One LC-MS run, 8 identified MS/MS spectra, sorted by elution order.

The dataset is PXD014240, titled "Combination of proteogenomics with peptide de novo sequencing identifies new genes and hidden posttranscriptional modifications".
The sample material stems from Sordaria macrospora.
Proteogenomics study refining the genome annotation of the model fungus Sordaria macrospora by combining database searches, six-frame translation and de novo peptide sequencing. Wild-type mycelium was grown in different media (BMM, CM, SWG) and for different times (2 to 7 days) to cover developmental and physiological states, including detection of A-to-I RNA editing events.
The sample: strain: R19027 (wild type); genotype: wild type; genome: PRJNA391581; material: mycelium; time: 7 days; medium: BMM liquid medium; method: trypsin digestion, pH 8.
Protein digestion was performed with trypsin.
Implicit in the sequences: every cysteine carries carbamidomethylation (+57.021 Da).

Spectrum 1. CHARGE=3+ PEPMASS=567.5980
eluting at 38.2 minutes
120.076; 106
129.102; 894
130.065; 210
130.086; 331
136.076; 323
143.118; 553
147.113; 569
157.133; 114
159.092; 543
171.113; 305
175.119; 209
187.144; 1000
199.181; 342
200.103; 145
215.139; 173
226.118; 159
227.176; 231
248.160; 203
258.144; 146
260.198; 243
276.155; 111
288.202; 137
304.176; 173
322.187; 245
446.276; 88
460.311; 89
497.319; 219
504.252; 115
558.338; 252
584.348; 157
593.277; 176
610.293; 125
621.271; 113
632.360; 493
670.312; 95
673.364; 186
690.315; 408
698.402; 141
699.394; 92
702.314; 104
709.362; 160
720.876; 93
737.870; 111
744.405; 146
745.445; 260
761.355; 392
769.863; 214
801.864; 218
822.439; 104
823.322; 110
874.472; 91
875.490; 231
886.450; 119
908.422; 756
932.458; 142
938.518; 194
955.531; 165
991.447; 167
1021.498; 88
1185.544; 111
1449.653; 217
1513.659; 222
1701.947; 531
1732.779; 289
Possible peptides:
1. VAQAM(ox)HDQGDWWIK - high, 90%
PTMs: oxidation on M5; Calculated monoisotopic mass: 1699.7777 Da
Interpreted peaks:
129.10: y1-H2O
130.09: y1-NH3
143.12: a2
147.11: y1
159.09: immonium W
171.11: b2
260.20: y2
446.28: y3
632.36: y4
932.46: y7
1513.66: y12-NH3

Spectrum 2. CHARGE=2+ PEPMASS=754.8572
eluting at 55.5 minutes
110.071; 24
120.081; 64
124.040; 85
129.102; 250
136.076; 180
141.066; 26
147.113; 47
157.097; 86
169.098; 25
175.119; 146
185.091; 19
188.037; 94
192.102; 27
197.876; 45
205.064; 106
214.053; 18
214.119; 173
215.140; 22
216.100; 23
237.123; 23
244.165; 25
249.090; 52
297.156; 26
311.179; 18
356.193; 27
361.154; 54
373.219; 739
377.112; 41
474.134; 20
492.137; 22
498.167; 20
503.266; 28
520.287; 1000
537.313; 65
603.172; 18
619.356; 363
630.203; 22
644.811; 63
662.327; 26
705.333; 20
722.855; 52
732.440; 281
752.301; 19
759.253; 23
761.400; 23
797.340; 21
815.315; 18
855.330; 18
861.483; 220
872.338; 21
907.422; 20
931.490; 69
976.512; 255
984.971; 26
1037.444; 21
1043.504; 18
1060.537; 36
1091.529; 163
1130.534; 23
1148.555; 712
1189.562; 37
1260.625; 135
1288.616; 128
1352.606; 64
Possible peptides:
1. TM(ox)AEEGLVWDSVR - high, 90%
PTMs: oxidation on M2; Calculated monoisotopic mass: 1507.6977 Da
Interpreted peaks:
175.12: y1
185.09: b2-CH4SO
249.09: b2
662.33: y5
722.86: parent-CH4SO(2+)
761.40: y6
931.49: y8
1043.50: y9-NH3
1060.54: y9
1189.56: y10
1260.63: y11

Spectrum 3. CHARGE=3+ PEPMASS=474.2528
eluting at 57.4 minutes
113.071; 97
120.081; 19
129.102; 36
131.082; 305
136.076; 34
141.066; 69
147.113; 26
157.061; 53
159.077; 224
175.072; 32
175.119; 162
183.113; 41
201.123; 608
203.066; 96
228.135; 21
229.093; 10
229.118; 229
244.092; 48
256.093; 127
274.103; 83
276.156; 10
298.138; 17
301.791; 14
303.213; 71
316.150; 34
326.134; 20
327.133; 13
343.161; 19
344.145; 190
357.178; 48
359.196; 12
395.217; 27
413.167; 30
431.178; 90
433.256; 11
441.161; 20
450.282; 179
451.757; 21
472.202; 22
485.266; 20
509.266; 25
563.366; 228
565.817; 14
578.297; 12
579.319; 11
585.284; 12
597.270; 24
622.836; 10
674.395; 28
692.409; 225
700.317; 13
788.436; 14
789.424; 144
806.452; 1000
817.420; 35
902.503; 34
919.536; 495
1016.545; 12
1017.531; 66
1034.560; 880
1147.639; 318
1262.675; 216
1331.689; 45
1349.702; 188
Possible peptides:
1. ASDLDINELFKR - very high, 99%
PTMs: none; Calculated monoisotopic mass: 1419.7358 Da
Interpreted peaks:
120.08: immonium F
131.08: a2
141.07: b2-H2O
159.08: b2
175.07: SD-CO internal
175.12: y1
201.12: DL-CO internal
203.07: SD internal
228.14: IN internal
229.12: DL internal
244.09: NE internal
256.09: b3-H2O
274.10: b3
298.14: SDL-H2O internal
303.21: y2
316.15: SDL internal
343.16: DIN internal
344.15: DLD internal
357.18: INE internal
395.22: y6-NH3(2+)
431.18: SDLD internal
433.26: y3-NH3
450.28: y3
451.76: y7-NH3(2+)
472.20: DINE internal
509.27: y8-NH3(2+)
563.37: y4
565.82: y9-NH3(2+)
622.84: y10-H2O(2+)
674.40: y5-H2O
692.41: y5
788.44: y6-H2O
789.42: y6-NH3
806.45: y6
902.50: y7-NH3
919.54: y7
1016.55: y8-H2O
1017.53: y8-NH3
1034.56: y8
1147.64: y9
1262.68: y10
1331.69: y11-H2O
1349.70: y11

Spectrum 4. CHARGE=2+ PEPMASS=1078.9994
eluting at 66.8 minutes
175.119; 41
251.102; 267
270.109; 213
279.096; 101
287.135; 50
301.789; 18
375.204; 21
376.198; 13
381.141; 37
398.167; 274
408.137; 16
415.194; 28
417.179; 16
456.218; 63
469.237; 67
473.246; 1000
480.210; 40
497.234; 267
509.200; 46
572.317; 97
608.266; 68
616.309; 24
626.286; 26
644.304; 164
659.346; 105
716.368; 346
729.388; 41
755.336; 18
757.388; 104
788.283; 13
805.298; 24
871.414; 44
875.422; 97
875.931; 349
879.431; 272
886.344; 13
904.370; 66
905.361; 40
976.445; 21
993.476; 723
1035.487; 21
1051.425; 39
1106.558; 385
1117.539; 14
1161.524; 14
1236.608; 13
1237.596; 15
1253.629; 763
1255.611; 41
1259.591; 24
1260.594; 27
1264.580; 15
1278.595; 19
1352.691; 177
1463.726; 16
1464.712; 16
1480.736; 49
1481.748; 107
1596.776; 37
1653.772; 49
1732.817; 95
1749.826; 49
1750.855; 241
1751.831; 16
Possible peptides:
1. DYEPGDQVFINYGSVPNSR - very high, 99%
PTMs: none; Calculated monoisotopic mass: 2155.9811 Da
Interpreted peaks:
175.12: y1
251.10: a2
270.11: PGD internal
279.10: b2
375.20: QVF internal
376.20: y3
398.17: PGDQ internal
408.14: b3
456.22: y4-NH3
473.25: y4
497.23: y9(2+)
572.32: y5
644.30: PGDQVF internal
659.35: y6
716.37: y7
788.28: b7-NH3
805.30: b7
875.42: y16(2+)
879.43: y8
886.34: b8-H2O
904.37: b8
976.45: y9-NH3
993.48: y9
1051.43: b9
1106.56: y10
1236.61: y11-NH3
1253.63: y11
1352.69: y12
1463.73: y13-NH3
1480.74: y13
1732.82: y16-NH3
1749.83: y16

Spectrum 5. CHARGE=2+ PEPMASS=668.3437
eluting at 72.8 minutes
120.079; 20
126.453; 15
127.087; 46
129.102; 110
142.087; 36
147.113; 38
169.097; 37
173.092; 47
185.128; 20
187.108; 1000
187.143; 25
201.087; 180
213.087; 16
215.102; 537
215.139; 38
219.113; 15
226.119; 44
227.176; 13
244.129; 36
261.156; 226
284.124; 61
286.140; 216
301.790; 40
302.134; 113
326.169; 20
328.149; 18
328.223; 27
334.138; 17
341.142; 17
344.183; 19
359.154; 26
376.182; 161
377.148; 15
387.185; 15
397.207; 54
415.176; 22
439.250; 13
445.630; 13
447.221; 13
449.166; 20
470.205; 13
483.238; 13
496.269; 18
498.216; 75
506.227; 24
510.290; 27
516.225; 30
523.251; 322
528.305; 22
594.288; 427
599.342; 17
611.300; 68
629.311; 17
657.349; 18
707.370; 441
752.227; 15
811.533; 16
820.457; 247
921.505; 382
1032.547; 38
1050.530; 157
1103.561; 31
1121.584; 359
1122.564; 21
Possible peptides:
1. DVAETLLAFDNK - very high, 99%
PTMs: none; Calculated monoisotopic mass: 1334.6718 Da
Interpreted peaks:
120.08: immonium F
129.10: y1-H2O
147.11: y1
173.09: AE-CO internal
185.13: LA internal
187.11: a2
187.14: TL-CO internal
201.09: AE internal
215.10: b2
215.14: TL internal
219.11: AF internal
227.18: LL internal
244.13: y2-NH3
261.16: y2
284.12: AET-H2O internal
286.14: b3
302.13: AET internal
326.17: ETL-H2O internal
328.22: TLL internal
334.14: AFD internal
344.18: ETL internal
359.15: y3-NH3
376.18: y3
377.15: FDN internal
447.22: LAFD internal
498.22: b5-H2O
506.23: y4-NH3
516.23: b5
523.25: y4
594.29: y5
611.30: b6-H2O
629.31: b6
707.37: y6
820.46: y7
921.51: y8
1121.58: y10

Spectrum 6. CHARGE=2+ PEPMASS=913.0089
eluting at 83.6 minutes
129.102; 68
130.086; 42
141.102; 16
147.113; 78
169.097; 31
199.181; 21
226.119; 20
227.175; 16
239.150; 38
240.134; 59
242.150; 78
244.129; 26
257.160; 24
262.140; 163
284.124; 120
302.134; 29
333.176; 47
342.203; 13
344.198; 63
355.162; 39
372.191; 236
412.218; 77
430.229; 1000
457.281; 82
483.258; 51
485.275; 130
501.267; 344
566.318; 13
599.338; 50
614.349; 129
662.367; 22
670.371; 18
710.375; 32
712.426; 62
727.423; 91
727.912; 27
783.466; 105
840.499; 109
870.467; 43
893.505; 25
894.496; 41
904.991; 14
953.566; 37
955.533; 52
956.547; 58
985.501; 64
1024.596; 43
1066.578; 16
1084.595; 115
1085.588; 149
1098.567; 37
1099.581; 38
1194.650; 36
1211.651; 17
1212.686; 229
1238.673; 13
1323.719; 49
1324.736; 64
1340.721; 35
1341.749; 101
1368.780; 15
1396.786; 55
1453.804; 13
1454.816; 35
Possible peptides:
1. (pyro)-QFIIQKEDLLLAPADK - very high, 99%
PTMs: cyclisation to pyroglutamate on the N-terminus; Calculated monoisotopic mass: 1824.0033 Da
Interpreted peaks:
129.10: y1-H2O
130.09: y1-NH3
141.10: AP-CO internal
147.11: y1
169.10: AP internal
199.18: II-CO internal
227.18: II internal
240.13: APA internal
242.15: IQ internal
244.13: y2-H2O
257.16: QK internal
262.14: y2
284.12: PAD internal
333.18: y3
342.20: DLL internal
344.20: a3
355.16: b3-NH3
372.19: b3
412.22: y4-H2O
430.23: y4
457.28: a4
483.26: y5-H2O
485.28: b4
501.27: y5
614.35: y6
662.37: y12-NH3(2+)
727.42: y7
870.47: b7
955.53: y9
985.50: b8
1066.58: y10-H2O
1084.60: y10
1085.59: y10 M+1
1098.57: b9
1194.65: b10-NH3
1211.65: b10
1212.69: y11
1323.72: y12-NH3
1324.74: b11
1340.72: y12
1453.80: y13

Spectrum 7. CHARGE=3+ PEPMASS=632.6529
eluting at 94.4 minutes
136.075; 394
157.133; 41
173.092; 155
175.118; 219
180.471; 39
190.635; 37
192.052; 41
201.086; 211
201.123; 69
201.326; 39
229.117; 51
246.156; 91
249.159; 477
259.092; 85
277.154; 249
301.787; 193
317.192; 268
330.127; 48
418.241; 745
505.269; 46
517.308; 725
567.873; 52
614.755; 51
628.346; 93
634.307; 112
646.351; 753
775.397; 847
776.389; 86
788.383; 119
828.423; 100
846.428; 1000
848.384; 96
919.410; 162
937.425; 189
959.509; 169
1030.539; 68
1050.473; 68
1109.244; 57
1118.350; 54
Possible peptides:
1. YIVEEMTALAEEVTAAR - very high, 99%
PTMs: none; Calculated monoisotopic mass: 1894.9346 Da
Interpreted peaks:
136.08: immonium Y
173.09: TA internal
175.12: y1
201.09: AE internal
201.12: VT internal
229.12: VE internal
246.16: y2
249.16: a2
259.09: EE internal
277.15: b2
317.19: y3
330.13: AEE internal
418.24: y4
505.27: b4
517.31: y5
628.35: y6-H2O
634.31: b5
646.35: y6
775.40: y7
828.42: y8-H2O
846.43: y8
848.38: b7-H2O
937.43: b8
959.51: y9
1030.54: y10

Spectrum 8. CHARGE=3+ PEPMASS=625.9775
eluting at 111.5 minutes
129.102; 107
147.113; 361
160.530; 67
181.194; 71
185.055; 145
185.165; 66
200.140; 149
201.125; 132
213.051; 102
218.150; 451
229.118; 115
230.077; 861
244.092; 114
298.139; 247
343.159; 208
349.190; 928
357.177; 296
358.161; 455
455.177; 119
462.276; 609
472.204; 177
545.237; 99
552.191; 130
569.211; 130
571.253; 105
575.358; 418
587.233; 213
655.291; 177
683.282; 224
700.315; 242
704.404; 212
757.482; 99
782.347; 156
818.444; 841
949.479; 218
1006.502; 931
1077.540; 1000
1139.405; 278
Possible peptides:
1. DNLEDLVAGMNELIMAK - very high, 99%
PTMs: none; Calculated monoisotopic mass: 1874.9118 Da
Interpreted peaks:
129.10: y1-H2O
147.11: y1
200.14: y2-H2O
201.13: y2-NH3
213.05: b2-NH3
218.15: y2
229.12: DL internal
230.08: b2
244.09: NE internal
343.16: b3
349.19: y3
357.18: NLE internal
358.16: LED internal
455.18: b4-NH3
462.28: y4
472.20: b4
575.36: y5
587.23: b5
683.28: b6-NH3
700.32: b6
704.40: y6
782.35: b7-NH3
818.44: y7
949.48: y8
1006.50: y9
1077.54: y10